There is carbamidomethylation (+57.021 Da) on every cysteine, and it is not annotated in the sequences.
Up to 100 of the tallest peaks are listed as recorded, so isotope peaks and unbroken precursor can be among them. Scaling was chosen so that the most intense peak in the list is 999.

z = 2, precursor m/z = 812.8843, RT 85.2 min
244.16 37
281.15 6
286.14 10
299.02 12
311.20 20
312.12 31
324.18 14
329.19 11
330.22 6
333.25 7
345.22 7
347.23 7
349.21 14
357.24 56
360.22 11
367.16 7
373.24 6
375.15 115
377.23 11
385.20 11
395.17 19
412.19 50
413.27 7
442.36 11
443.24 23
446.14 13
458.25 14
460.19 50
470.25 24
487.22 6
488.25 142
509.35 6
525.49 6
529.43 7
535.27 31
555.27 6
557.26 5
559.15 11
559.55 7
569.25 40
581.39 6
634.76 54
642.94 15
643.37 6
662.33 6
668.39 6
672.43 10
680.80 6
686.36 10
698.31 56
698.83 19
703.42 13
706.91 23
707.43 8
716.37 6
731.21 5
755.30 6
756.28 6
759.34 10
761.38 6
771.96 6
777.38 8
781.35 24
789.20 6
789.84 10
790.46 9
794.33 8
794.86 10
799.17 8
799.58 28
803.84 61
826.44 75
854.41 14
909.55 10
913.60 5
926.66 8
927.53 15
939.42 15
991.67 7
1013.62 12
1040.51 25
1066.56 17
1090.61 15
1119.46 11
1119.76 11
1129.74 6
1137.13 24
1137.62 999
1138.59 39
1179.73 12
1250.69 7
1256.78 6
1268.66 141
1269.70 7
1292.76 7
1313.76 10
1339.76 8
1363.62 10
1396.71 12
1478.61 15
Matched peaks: 375.15 -> y3+ +LDK | 535.27 -> y4+ +C | 698.31 -> y5+ +Y | 826.44 -> y6+ +Q | 1040.51 -> y8+ +TI | 1137.62 -> y9+ +P | 569.25 -> y9++ | 1268.66 -> y10+ +M | 634.76 -> y10++ | 488.25 -> b5+ | 799.58 -> b8+ +PTI | 244.16 -> y2-H2O+ | 470.25 -> b5-H2O+ | 781.35 -> b8-H2O+ | 460.19 -> a5+ | 803.84 -> parent-H2O++ | 1138.59 -> y9+ isotope | 1269.70 -> y10+ isotope
Likeliest peptide: IDGAMPTIQYCLDK - firm
Molecular formula: C70H113N17O23S2
Calculated monoisotopic mass: 1623.7637 Da
Mass error: -5.9 ppm
Explained intensity: 68%
Bonds covered: 7 of 13
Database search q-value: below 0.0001
Protein: Phosphoglycerate kinase (AB1Y20_015805, A0AB34K1V0)
Species: Prymnesium parvum
Observed mass: 1623.754 Da
Order taken from the database: I1-A4, T7-I8, L12-K14

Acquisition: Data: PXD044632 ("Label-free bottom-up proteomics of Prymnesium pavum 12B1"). This sample is of Prymnesium parvum origin. Conditions of this sample: strain: 12B1; material: lyophilized cell pellet; extract: tryptic peptides (urea/SDS lysate). Digestion of the proteins employed trypsin. Spectra were recorded on Orbitrap Fusion using CID fragmentation. Expect fragment mass errors of up to 0.5 m/z.